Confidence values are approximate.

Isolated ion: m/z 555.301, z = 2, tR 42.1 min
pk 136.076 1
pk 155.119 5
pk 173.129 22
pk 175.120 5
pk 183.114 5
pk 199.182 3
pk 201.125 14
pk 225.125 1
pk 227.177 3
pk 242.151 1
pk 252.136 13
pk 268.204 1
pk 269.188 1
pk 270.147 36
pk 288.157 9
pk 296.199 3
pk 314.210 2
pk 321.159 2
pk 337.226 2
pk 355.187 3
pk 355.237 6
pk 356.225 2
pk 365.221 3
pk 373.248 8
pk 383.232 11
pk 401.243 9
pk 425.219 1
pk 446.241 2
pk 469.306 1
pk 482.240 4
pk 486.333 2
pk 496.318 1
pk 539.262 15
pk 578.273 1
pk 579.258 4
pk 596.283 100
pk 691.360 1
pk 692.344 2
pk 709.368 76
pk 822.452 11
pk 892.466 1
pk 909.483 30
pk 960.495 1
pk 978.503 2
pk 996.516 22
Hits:
- ISSILGGGSYR - firm
Mods: none
Share of listed intensity explained: 91%
Backbone bonds with an ion: 9 of 10
Order taken from the database: S9-Y10
Explained peaks: 136.076: immonium Y, 173.129: a2, 175.120: y1, 183.114: b2-H2O, 199.182: int IL-CO, 201.125: b2, 227.177: int IL, 270.147: b3-H2O, 288.157: b3, 296.199: int SIL-H2O, 314.210: int SIL, 321.159: y2-NH3, 355.187: y7++, 373.248: a4, 383.232: b4-H2O, 401.243: b4, 425.219: y3, 446.241: y9-H2O++, 482.240: y4, 496.318: b5-H2O, 539.262: y5, 578.273: y6-H2O, 579.258: y6-NH3, 596.283: y6, 691.360: y7-H2O, 692.344: y7-NH3, 709.368: y7, 822.452: y8, 892.466: y9-NH3, 909.483: y9, 978.503: y10-H2O, 996.516: y10

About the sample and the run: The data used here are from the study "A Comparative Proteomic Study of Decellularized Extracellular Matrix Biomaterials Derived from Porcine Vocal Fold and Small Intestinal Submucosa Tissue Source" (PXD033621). Sample: Sus scrofa. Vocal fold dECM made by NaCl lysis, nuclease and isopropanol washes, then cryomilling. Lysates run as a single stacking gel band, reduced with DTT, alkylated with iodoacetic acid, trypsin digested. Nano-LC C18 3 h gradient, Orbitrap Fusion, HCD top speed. Sample conditions: material: vocal fold; treatment: decellularized. The peptides come from proteins digested with trypsin. Tandem mass spectra were obtained on Orbitrap Fusion.